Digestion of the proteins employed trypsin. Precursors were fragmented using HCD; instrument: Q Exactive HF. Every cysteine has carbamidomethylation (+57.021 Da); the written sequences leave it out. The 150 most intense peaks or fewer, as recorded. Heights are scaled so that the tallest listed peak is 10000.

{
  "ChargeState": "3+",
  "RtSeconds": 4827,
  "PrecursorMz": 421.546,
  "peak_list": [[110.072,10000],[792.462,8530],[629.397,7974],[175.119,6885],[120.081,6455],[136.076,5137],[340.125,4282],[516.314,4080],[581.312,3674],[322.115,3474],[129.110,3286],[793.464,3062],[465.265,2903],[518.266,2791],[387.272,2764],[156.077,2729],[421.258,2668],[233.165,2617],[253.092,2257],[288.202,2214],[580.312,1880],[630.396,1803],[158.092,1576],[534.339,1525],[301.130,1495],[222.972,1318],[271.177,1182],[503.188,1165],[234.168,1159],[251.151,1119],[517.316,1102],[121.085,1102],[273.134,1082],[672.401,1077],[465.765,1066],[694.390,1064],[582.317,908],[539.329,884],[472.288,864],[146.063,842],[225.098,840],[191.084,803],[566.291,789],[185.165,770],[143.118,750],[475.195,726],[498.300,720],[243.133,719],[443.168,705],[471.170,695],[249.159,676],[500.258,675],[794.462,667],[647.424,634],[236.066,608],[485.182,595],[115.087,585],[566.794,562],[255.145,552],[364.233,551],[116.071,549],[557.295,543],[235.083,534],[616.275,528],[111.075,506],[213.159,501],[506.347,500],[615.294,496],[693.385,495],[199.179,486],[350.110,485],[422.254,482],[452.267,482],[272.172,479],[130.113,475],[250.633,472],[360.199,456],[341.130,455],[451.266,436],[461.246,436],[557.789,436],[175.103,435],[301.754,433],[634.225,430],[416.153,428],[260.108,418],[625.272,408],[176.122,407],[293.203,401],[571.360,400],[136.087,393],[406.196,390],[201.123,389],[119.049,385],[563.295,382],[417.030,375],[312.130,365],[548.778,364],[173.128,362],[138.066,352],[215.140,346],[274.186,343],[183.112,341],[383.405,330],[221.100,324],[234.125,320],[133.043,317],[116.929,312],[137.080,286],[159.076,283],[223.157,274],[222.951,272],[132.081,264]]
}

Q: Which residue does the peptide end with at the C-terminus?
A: Arginine, i.e. R.

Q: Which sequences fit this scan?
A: MSDHYLEVLR [0.99]

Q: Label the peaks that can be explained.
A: 175.119 is y1 | 288.202 is y2 | 387.272 is y3 | 516.314 is y4 | 629.397 is y5 | 792.462 is y6 | 465.265 is y7^2 | 566.291 is y9^2 | 471.170 is b4 | 634.225 is b5 | 158.092 is y1-NH3 | 271.177 is y2-NH3 | 498.300 is y4-H2O | 557.295 is y9-H2O^2 | 191.084 is a2 | 443.168 is a4 | 185.165 is internal VL-CO | 213.159 is internal VL | 215.140 is internal LE-CO | 225.098 is internal DH-CO | 243.133 is internal LE | 253.092 is internal DH | 273.134 is internal HY-CO | 301.130 is internal HY | 322.115 is internal SDH-H2O | 340.125 is internal SDH | 406.196 is internal YLE | 503.188 is internal SDHY | 110.072 is immonium H | 136.076 is immonium Y | 111.075 is immonium H M+1 | 137.080 is immonium Y M+1 | 176.122 is y1 M+1 | 341.130 is internal SDH M+1 | 465.765 is y7^2 M+1 | 517.316 is y4 M+1 | 566.794 is y9^2 M+1 | 630.396 is y5 M+1 | 793.464 is y6 M+1 | 794.462 is y6 M+2

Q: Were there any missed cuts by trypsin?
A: Zero.

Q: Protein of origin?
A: Kelch repeat and BTB domain-containing protein 11 (KBTBD11, O94819), residues 259 to 268.

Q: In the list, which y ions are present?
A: y1, y2, y3, y4, y5, y6, y7 and y9.